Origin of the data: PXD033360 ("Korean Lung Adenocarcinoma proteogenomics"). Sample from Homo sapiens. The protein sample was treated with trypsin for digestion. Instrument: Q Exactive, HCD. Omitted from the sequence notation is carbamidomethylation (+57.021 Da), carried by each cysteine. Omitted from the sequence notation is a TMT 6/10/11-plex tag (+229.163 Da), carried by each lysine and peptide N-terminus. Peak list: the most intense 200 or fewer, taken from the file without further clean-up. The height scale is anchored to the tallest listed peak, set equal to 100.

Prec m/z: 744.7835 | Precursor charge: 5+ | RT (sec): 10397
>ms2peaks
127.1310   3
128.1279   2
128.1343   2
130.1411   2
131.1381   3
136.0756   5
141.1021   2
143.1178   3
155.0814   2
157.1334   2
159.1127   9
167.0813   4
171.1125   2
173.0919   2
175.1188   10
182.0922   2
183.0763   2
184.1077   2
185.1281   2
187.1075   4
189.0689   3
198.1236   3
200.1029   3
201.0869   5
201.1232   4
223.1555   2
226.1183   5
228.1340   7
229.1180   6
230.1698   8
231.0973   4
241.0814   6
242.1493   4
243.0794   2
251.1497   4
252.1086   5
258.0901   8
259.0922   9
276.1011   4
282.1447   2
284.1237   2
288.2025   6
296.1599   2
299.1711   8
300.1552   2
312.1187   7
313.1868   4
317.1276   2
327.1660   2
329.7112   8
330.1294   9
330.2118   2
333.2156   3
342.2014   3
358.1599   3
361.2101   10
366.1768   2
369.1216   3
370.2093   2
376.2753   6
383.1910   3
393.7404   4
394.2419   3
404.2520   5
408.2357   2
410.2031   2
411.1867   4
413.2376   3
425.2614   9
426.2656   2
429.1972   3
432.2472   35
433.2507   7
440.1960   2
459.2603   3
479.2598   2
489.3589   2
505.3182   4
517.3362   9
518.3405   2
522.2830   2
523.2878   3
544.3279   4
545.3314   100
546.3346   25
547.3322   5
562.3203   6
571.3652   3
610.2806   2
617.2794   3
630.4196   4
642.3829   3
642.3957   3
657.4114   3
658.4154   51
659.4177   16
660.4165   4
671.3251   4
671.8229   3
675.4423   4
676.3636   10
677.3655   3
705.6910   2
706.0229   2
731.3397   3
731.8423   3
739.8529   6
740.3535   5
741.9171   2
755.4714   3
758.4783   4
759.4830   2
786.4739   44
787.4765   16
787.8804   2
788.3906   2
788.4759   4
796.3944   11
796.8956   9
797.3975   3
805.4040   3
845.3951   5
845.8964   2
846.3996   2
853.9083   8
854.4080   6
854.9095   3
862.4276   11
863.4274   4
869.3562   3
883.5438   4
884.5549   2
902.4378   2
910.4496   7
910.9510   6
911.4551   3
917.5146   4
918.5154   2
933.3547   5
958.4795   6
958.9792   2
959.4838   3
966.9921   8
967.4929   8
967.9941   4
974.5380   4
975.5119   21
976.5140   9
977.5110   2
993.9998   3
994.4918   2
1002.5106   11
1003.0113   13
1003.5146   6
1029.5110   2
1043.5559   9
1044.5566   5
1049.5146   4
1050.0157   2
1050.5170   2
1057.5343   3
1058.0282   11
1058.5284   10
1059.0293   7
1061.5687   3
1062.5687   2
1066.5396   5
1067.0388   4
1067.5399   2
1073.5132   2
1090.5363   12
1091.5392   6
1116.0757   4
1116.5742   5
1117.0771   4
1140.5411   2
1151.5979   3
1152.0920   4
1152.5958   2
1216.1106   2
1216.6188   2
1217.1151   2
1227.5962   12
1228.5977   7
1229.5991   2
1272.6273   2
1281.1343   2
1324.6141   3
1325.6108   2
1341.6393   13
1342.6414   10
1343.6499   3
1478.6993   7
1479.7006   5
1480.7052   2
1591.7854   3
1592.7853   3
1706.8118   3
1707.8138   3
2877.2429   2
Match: MALIQMGSVEEAVQALIDLHNHDLGENHHLR (prob. 0.99)
PTMs: only the fixed ones | Chemical formula: C157[13C]4H260N47[15N]O49S2 | Theoretical neutral mass: 3718.8875 Da | Intensity explained: 85% | Bonds covered: 29 of 30 | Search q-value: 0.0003 | From protein: Polypyrimidine tract-binding protein 1 (PTBP1, P26599) | Position in protein: 519-549 | Measured neutral mass: 3718.881 Da | Order not shown by the fragments: V9-E10
Fragment matches: 175.12 y1, 288.20 y2, 425.26 y3, 562.32 y4, 676.36 y5, 805.40 y6, 862.43 y7, 975.51 y8, 1090.54 y9, 1227.60 y10, 1341.64 y11, 671.33 y11^2, 1478.70 y12, 739.85 y12^2, 1591.79 y13, 796.39 y13^2, 1706.81 y14, 853.91 y14^2, 910.45 y15^2, 966.99 y16^2, 1002.51 y17^2, 1066.54 y18^2, 1116.08 y19^2, 1151.60 y20^2, 1216.11 y21^2, 361.21 b1, 432.25 b2, 545.33 b3, 658.42 b4, 786.47 b5, 917.51 b6, 974.54 b7, 1061.57 b8, 408.24 y3-17, 845.40 y7-17, 958.48 y8-17, 1073.51 y9-17, 1324.61 y11-17, 731.34 y12-17^2, 787.88 y13-17^2, 994.00 y17-17^2, 1057.53 y18-18^2, 1058.03 y18-17^2, 1043.56 b8-18, 333.22 a1, 404.25 a2, 517.34 a3, 630.42 a4, 758.48 a5, 143.12 internal AV-28, 157.13 internal AL-28, 159.11 internal SV-28, 171.11 internal AV, 173.09 internal EA-28, 183.08 internal EA-18, 185.13 internal AL, 187.11 internal SV, 189.07 internal MG, 200.10 internal QA, 201.09 internal EA, 201.12 internal VE-28, 223.16 internal LH-28, 228.13 internal VQ, 229.12 internal VE, 231.10 internal EE-28, 241.08 internal EE-18, 242.15 internal IQ, 251.15 internal LH, 252.11 internal HN, 258.09 internal MGS-18, 259.09 internal EE, 276.10 internal MGS, 282.14 internal EAV-18, 299.17 internal AVQ, 300.16 internal EAV, 312.12 internal EEA-18, 313.19 internal QAL, 317.13 internal QMG, 330.13 internal EEA, 342.20 internal LID, 358.16 internal VEE, 366.18 internal DLH, 370.21 internal AVQA, 413.24 internal ALID, 429.20 internal VEEA, 479.26 internal IDLH, 230.17 cleaved tag, 127.13 reporter, 128.13 reporter, 128.13 reporter, 130.14 reporter, 131.14 reporter, 426.27 y3 isotope, 433.25 b2 isotope, 518.34 a3 isotope, 546.33 b3 isotope, 659.42 b4 isotope, 660.42 b4 2nd isotope, 671.82 y11^2 isotope, 677.37 y5 isotope, 731.84 y12-17^2 isotope, 740.35 y12^2 isotope, 759.48 a5 isotope, 787.48 b5 isotope, 788.48 b5 2nd isotope, 796.90 y13^2 isotope, 797.40 y13^2 2nd isotope, 846.40 y7-17 isotope, 854.41 y14^2 isotope, 854.91 y14^2 2nd isotope, 863.43 y7 isotope, 910.95 y15^2 isotope, 911.46 y15^2 2nd isotope, 918.52 b6 isotope, 959.48 y8-17 isotope, 967.49 y16^2 isotope, 967.99 y16^2 2nd isotope, 976.51 y8 isotope, 977.51 y8 2nd isotope, 1003.01 y17^2 isotope, 1003.51 y17^2 2nd isotope, 1044.56 b8-18 isotope, 1058.53 y18-17^2 isotope, 1059.03 y18-17^2 2nd isotope, 1062.57 b8 isotope, 1067.04 y18^2 isotope, 1067.54 y18^2 2nd isotope, 1091.54 y9 isotope, 1116.57 y19^2 isotope, 1117.08 y19^2 2nd isotope, 1152.09 y20^2 isotope, 1152.60 y20^2 2nd isotope, 1216.62 y21^2 isotope, 1217.12 y21^2 2nd isotope, 1228.60 y10 isotope, 1229.60 y10 2nd isotope, 1325.61 y11-17 isotope, 1342.64 y11 isotope, 1343.65 y11 2nd isotope, 1479.70 y12 isotope, 1480.71 y12 2nd isotope, 1592.79 y13 isotope, 1707.81 y14 isotope